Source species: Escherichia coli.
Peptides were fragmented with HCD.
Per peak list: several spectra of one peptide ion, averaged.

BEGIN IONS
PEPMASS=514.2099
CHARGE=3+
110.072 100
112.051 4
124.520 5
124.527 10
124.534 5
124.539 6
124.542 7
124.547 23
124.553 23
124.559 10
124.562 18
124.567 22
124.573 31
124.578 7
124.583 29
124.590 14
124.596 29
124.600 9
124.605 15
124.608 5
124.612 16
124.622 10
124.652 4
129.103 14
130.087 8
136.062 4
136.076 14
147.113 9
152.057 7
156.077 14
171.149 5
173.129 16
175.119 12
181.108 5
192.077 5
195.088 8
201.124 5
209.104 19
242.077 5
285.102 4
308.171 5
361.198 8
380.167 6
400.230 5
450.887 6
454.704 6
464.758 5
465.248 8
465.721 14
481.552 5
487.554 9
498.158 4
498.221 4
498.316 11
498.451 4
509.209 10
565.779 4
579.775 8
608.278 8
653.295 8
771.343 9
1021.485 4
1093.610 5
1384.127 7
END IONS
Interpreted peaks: 110.072 [imm(H)], 136.076 [imm(Y)], 152.057 [y2^2], 156.077 [y1], 195.088 [b2], 285.102 [y2-H2O], 380.167 [b4], 454.704 [b8^2], 481.552 [prec-H3PO4^3], 509.209 [b5], 608.278 [b6], 771.343 [b7], 1021.485 [b9]
Call: HGGQEVYHIH[Phospho]M[Oxidation]H, 99%
PTMs: phosphorylation on H10 and oxidation on M11
Formula: C63H90N21O21PS
Monoisotopic mass: 1539.6078 Da
Bond coverage: 9 of 11
Species: Escherichia coli
Order not fixed by the main ion series: H1-G2, G3-Q4